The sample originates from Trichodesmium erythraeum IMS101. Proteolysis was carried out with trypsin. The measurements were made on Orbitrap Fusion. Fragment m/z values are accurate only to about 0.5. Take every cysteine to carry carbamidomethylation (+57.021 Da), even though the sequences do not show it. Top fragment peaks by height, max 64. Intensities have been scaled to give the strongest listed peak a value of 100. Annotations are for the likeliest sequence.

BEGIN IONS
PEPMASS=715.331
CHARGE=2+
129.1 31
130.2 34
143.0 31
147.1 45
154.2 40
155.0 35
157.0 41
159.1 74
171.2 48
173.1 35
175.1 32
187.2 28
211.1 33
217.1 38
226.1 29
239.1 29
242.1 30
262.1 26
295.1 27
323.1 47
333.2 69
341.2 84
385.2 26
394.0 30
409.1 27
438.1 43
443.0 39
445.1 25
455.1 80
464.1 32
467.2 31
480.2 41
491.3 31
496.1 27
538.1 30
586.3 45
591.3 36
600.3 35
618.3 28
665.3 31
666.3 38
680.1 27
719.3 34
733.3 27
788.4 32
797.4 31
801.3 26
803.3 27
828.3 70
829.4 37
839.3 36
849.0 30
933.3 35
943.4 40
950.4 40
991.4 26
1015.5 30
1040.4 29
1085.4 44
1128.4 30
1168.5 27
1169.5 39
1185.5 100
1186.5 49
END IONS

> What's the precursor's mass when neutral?
The value is 1428.647 Da, the product of (m/z − 1.00728) and 2.

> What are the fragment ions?
147.1 y1, 333.2 y2, 480.2 y3, 665.3 y5, 828.3 y6, 943.4 y7, 1128.4 y9, 1185.5 y10, 950.4 b9, 129.1 y1-H2O, 1040.4 y8-NH3, 1168.5 y10-NH3, 217.1 a2, 159.1 imm W, 829.4 y6 isotope, 1186.5 y10 isotope

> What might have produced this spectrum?
FPGANDYGQFWK
Posterior probability: 0.99